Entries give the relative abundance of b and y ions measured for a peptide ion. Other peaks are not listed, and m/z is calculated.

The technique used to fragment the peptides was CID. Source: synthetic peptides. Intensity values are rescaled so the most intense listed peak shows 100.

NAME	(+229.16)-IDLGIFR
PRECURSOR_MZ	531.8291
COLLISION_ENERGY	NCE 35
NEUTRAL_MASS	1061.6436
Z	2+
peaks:
175.119, 8% y1 / 322.187, 2% y2 / 343.254, 8% b1 / 360.706, 2% y6 2+
458.281, 92% b2 / 492.293, 6% y4 / 571.365, 5% b3 / 605.377, 100% y5
628.387, 16% b4 / 720.404, 16% y6 / 741.471, 43% b5 / 888.539, 20% b6

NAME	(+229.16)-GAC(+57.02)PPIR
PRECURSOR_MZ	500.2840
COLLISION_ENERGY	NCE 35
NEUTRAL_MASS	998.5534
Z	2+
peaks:
175.119, 24% y1 / 287.192, 7% b1 / 288.203, 2% y2 / 358.229, 13% b2
385.256, 3% y3 / 482.309, 39% y4 / 518.259, 100% b3 / 615.312, 11% b4
642.339, 9% y5 / 712.365, 3% b5 / 713.376, 9% y6 / 825.449, 43% b6

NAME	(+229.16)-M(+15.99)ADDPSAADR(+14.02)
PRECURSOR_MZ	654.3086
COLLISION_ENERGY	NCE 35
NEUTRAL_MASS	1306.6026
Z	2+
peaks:
189.135, 2% y1 / 377.206, 1% b1 / 563.270, 12% b3 / 630.321, 100% y6
678.297, 55% b4 / 745.348, 15% y7 / 931.412, 3% y9 / 1119.483, 9% b9

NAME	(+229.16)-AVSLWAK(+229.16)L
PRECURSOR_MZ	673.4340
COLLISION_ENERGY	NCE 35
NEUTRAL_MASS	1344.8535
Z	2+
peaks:
301.207, 29% b1 / 400.276, 28% b2 / 430.284, 3% y5 2+ / 473.800, 15% y6 2+
487.308, 28% b3 / 489.360, 63% y2 / 523.334, 1% y7 2+ / 560.397, 39% y3
600.392, 35% b4 / 607.887, 100% b7 2+ / 746.476, 49% y4 / 786.471, 22% b5
857.508, 23% b6 / 859.560, 17% y5 / 946.592, 48% y6 / 1045.661, 26% y7

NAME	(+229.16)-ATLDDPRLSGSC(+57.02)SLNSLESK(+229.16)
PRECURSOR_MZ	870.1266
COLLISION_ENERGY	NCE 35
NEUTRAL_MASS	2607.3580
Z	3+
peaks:
463.308, 2% y2 / 630.366, 4% b4 / 745.393, 69% b5 / 851.935, 1% b14 2+
932.493, 100% y15 2+ / 990.007, 2% y16 2+ / 1073.536, 1% b18 2+

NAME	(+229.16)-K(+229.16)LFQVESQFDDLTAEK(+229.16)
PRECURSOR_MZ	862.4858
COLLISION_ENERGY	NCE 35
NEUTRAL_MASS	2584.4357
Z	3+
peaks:
350.760, 2% b2 2+ / 376.276, 19% y1 / 424.294, 6% b3 2+ / 488.323, 16% b4 2+
505.318, 25% y2 / 537.857, 21% b5 2+ / 576.355, 39% y3 / 587.428, 3% b1
602.379, 27% b6 2+ / 645.895, 14% b7 2+ / 677.403, 59% y4 / 691.854, 1% y10 2+
700.512, 14% b2 / 709.924, 48% b8 2+ / 783.458, 20% b9 2+ / 790.487, 24% y5
805.909, 1% y12 2+ / 840.972, 59% b10 2+ / 847.581, 5% b3 / 898.485, 100% b11 2+
905.514, 23% y6 / 955.027, 77% b12 2+ / 975.639, 5% b4 / 1005.551, 43% b13 2+
1020.541, 23% y7 / 1041.070, 10% b14 2+ / 1074.708, 6% b5 / 1105.591, 27% b15 2+
1167.609, 21% y8 / 1203.750, 10% b6 / 1290.782, 3% b7 / 1295.668, 4% y9
1382.700, 10% y10 / 1418.841, 4% b8 / 1511.743, 4% y11 / 1610.811, 1% y12

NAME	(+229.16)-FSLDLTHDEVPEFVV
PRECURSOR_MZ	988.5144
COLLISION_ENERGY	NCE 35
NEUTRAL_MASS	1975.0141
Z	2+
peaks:
464.271, 2% b2 / 577.355, 1% b3 / 579.803, 5% b8 2+ / 590.318, 27% y5
644.325, 20% b9 2+ / 689.387, 4% y6 / 692.382, 10% b4 / 693.859, 50% b10 2+
742.385, 5% b11 2+ / 756.883, 1% y13 2+ / 805.466, 3% b5 / 806.906, 13% b12 2+
818.429, 1% y7 / 880.441, 54% b13 2+ / 906.513, 8% b6 / 929.975, 100% b14 2+
933.456, 5% y8 / 1043.572, 3% b7 / 1070.515, 2% y9 / 1158.599, 6% b8
1171.563, 2% y10 / 1287.642, 8% b9 / 1386.710, 76% b10 / 1399.674, 1% y12

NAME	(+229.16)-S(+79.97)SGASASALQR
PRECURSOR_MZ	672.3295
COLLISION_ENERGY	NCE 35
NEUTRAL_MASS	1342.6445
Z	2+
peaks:
303.178, 5% y2 / 397.169, 12% b1 / 402.222, 2% y8 2+ / 416.262, 9% y3
430.733, 2% y9 2+ / 474.249, 5% y10 2+ / 484.201, 100% b2 / 487.299, 6% y4
541.222, 15% b3 / 574.331, 26% y5 / 612.259, 18% b4 / 645.368, 19% y6
699.291, 3% b5 / 732.400, 21% y7 / 770.328, 4% b6 / 803.437, 7% y8
857.360, 1% b7 / 860.458, 15% y9 / 928.397, 8% b8 / 947.490, 31% y10
1041.482, 7% b9 / 1169.540, 11% b10

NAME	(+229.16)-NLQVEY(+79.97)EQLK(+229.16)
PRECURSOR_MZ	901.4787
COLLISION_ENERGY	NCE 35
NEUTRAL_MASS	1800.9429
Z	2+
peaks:
344.213, 50% b1 / 376.276, 73% y1 / 457.297, 52% b2 / 489.360, 36% y2
585.356, 100% b3 / 617.418, 38% y3 / 673.334, 2% y8 2+ / 684.424, 58% b4
746.461, 19% y4 / 813.467, 68% b5 / 989.491, 49% y5 / 1056.496, 15% b6
1118.533, 19% y6 / 1185.539, 30% b7 / 1217.602, 81% y7 / 1313.598, 34% b8
1345.660, 1% y8 / 1426.682, 51% b9 / 1458.744, 28% y9

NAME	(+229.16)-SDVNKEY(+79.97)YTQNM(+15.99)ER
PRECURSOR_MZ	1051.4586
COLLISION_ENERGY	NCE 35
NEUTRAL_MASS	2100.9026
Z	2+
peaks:
304.162, 2% y2 / 432.229, 2% b2 / 451.197, 8% y3 / 479.208, 4% y7 2+
531.298, 4% b3 / 565.240, 21% y4 / 573.258, 3% b7 2+ / 600.723, 5% y8 2+
645.341, 2% b4 / 654.789, 3% b8 2+ / 665.245, 3% y9 2+ / 693.298, 13% y5
705.313, 3% b9 2+ / 729.292, 5% y10 2+ / 769.342, 3% b10 2+ / 773.435, 37% b5
786.313, 10% y11 2+ / 794.346, 24% y6 / 826.364, 6% b11 2+ / 835.848, 21% y12 2+
893.361, 41% y13 2+ / 902.478, 100% b6 / 957.409, 25% y7 / 964.403, 22% b13 2+
1145.508, 34% b7 / 1200.439, 42% y8 / 1308.571, 25% b8 / 1329.482, 14% y9
1409.619, 9% b9 / 1457.577, 2% y10 / 1537.677, 35% b10 / 1651.720, 21% b11
1670.688, 1% y12 / 1785.715, 6% y13 / 1798.756, 5% b12 / 1927.798, 17% b13

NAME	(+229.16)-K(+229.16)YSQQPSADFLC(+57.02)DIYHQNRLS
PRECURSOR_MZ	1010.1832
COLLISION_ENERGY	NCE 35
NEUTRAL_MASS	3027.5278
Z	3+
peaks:
375.235, 2% y3 / 377.701, 1% y6 2+ / 419.265, 2% b3 2+ / 483.295, 6% b4 2+
489.278, 5% y4 / 515.775, 3% y8 2+ / 547.324, 33% b5 2+ / 573.289, 2% y9 2+
587.428, 7% b1 / 595.850, 4% b6 2+ / 617.337, 14% y5 / 639.366, 12% b7 2+
653.304, 4% y10 2+ / 674.885, 9% b8 2+ / 709.846, 3% y11 2+ / 732.398, 100% b9 2+
750.491, 3% b2 / 754.395, 35% y6 / 783.380, 17% y12 2+ / 805.933, 31% b10 2+
837.523, 7% b3 / 840.894, 6% y13 2+ / 862.475, 28% b11 2+ / 876.412, 4% y14 2+
917.459, 35% y7 / 919.928, 6% y15 2+ / 942.490, 14% b12 2+ / 965.582, 35% b4
968.455, 30% y16 2+ / 1000.003, 15% b13 2+ / 1030.543, 24% y8 / 1032.484, 2% y17 2+
1056.545, 32% b14 2+ / 1093.641, 35% b5 / 1138.077, 27% b15 2+ / 1140.029, 2% y19 2+
1145.570, 13% y9 / 1190.693, 1% b6 / 1206.607, 18% b16 2+ / 1221.561, 4% y20 2+
1270.636, 12% b17 2+ / 1277.725, 2% b7 / 1305.600, 23% y10 / 1327.657, 6% b18 2+
1348.763, 4% b8 / 1418.685, 10% y11 / 1463.789, 15% b9 / 1565.753, 12% y12
1610.858, 2% b10 / 1680.780, 4% y13 / 1723.942, 2% b11 / 1751.817, 1% y14
1838.849, 1% y15 / 1935.902, 5% y16 / 1999.000, 1% b13

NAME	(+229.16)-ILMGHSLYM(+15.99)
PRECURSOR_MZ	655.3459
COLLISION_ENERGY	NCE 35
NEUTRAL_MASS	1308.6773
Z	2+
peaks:
329.117, 41% y2 / 343.254, 4% b1 / 391.233, 16% b5 2+ / 434.749, 54% b6 2+
442.201, 6% y3 / 456.338, 6% b2 / 491.291, 64% b7 2+ / 529.233, 10% y4
572.823, 100% b8 2+ / 587.379, 9% b3 / 644.400, 9% b4 / 666.292, 2% y5
723.313, 4% y6 / 781.459, 32% b5 / 854.354, 4% y7 / 868.491, 26% b6
967.438, 4% y8 / 981.575, 38% b7 / 1144.639, 5% b8